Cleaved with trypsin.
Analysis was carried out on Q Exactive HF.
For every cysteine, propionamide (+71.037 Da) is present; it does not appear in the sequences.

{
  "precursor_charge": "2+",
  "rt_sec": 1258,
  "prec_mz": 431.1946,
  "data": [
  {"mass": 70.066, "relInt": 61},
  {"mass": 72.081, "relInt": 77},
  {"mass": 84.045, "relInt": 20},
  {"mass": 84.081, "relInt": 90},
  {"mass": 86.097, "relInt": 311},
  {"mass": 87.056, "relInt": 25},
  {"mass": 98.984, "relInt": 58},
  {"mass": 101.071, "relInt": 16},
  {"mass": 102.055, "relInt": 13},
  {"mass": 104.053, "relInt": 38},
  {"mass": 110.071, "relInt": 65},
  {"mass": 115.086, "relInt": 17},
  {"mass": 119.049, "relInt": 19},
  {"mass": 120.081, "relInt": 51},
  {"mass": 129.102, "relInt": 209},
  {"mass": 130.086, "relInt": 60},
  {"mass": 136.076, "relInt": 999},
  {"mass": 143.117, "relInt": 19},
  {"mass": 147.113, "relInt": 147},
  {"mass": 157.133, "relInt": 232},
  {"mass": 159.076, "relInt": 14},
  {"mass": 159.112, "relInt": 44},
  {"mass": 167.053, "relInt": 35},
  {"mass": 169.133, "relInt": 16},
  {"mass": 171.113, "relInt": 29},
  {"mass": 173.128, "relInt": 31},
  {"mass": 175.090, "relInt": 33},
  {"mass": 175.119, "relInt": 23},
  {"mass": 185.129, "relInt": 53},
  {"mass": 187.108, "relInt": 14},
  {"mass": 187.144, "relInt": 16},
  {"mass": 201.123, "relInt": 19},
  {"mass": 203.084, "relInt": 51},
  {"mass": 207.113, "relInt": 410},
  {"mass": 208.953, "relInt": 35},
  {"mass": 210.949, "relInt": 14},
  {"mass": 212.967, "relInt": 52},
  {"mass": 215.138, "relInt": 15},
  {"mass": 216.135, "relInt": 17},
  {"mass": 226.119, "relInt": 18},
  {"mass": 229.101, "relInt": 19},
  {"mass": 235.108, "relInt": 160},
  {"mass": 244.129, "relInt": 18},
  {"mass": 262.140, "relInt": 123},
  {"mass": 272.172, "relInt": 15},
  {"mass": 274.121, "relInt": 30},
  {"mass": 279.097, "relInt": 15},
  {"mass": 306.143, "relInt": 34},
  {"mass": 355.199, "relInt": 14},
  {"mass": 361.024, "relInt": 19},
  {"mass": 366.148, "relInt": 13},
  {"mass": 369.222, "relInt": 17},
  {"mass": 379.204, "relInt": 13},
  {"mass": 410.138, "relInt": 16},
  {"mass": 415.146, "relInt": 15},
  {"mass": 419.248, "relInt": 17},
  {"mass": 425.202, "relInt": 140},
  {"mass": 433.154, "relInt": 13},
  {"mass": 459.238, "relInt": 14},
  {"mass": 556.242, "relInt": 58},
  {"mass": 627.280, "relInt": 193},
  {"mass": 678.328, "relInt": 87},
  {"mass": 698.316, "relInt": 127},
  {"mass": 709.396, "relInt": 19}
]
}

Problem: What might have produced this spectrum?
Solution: YAAMYDK [very high]

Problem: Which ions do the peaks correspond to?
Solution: 84.081 K-NH3 immonium | 104.053 M immonium | 129.102 y1-H2O | 130.086 y1-NH3 | 136.076 Y immonium | 147.113 y1 | 175.090 int AM-CO | 203.084 int AM | 207.113 a2 | 235.108 b2 | 244.129 y2-H2O | 262.140 y2 | 274.121 int AAM | 279.097 int YD | 306.143 b3 | 366.148 int AMY | 410.138 int MYD | 425.202 y3 | 556.242 y4 | 627.280 y5 | 698.316 y6

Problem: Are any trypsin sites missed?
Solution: Zero missed sites.

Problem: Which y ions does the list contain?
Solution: y1, y2, y3, y4, y5 and y6.